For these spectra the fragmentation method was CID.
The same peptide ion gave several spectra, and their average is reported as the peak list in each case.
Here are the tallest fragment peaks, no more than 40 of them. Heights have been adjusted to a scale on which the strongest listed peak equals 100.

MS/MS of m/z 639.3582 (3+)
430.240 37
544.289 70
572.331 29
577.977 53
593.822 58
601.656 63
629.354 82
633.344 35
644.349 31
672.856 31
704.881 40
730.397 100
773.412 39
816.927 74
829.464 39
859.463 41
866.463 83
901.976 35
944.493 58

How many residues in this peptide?
19 residues in total.

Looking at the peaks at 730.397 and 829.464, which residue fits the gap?
The distance between the peaks is 99.067, which fits the residue mass of valine (V), 99.068.

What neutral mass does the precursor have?
M = (m/z − 1.00728) × 3 = 1915.053 Da.

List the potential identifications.
LAVSHTLHLDVTGPVAASK 99%

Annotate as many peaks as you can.
b8++ 430.240
b10++ 544.289
y6 572.331
y17+++ 577.977
b11++ 593.822
y18+++ 601.656
y7 629.354
precursor-H2O+++ 633.344
b12++ 644.349
b13++ 672.856
y14++ 704.881
y8 730.397
y15++ 773.412
y16++ 816.927
y9 829.464
b8 859.463
y17++ 866.463
y18++ 901.976
y10 944.493